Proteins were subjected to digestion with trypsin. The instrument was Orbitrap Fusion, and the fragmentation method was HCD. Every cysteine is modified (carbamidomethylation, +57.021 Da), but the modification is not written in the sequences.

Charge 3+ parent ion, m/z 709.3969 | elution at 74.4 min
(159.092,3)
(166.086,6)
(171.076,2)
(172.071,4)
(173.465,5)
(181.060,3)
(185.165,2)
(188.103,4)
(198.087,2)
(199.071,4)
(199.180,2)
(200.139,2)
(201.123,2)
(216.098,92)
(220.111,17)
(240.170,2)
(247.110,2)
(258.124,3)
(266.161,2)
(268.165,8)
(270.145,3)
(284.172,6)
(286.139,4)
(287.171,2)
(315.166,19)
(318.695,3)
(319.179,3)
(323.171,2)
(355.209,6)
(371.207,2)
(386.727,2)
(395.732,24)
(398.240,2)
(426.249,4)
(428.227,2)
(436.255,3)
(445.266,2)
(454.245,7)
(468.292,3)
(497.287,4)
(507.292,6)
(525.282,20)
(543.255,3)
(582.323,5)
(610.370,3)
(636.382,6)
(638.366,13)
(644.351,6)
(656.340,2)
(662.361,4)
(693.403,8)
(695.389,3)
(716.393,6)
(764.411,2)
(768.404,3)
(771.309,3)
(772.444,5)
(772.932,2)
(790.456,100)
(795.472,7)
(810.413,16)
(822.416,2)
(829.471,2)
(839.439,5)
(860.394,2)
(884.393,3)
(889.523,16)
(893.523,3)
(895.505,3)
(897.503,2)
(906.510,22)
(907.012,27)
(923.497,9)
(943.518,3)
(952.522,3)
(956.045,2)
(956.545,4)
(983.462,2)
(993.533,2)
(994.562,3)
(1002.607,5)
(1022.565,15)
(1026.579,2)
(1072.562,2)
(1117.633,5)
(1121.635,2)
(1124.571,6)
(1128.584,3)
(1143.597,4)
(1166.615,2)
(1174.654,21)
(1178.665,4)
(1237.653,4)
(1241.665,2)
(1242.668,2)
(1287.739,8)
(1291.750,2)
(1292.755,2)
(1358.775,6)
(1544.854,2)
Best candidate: TNVPGIWAIGDIVPGPALAHK (confidence 0.99)
Modified residues: none; Chemical formula: C99H156N26O26; Monoisotopic mass: 2125.1684 Da; Intensity explained: 72%; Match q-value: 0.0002
Peaks accounted for:
m/z 159.092: Imm-W
m/z 188.103: a2
m/z 198.087: b2-H2O
m/z 199.071: b2-NH3
m/z 216.098: b2
m/z 258.124: WA internal
m/z 266.161: y2-H2O
m/z 268.165: PGI internal
m/z 284.172: y2
m/z 286.139: IGD internal
m/z 287.171: a3
m/z 315.166: b3
m/z 318.695: y6 2+
m/z 323.171: PGPA internal
m/z 355.209: y3
m/z 371.207: IWA internal
m/z 395.732: y8 2+
m/z 428.227: GIWA internal
m/z 436.255: PGPAL internal
m/z 445.266: y9 2+
m/z 454.245: PGIW internal
m/z 468.292: y4
m/z 507.292: PGPALA internal
m/z 525.282: PGIWA internal
m/z 582.323: b6
m/z 636.382: y6
m/z 638.366: PGIWAI internal
m/z 693.403: y7
m/z 764.411: y15-NH3 2+
m/z 768.404: b7
m/z 772.932: y15 2+
m/z 790.456: y8
m/z 822.416: b8-NH3
m/z 829.471: y16 2+
m/z 839.439: b8
m/z 889.523: y9
m/z 897.503: y18-H2O 2+
m/z 906.510: y18 2+
m/z 907.012: y18 2+ 13C
m/z 952.522: b9
m/z 956.045: y19 2+
m/z 956.545: y19 2+ 13C
m/z 1002.607: y10
m/z 1117.633: y11
m/z 1124.571: b11
m/z 1174.654: y12
m/z 1237.653: b12
m/z 1287.739: y13
m/z 1358.775: y14
m/z 1544.854: y15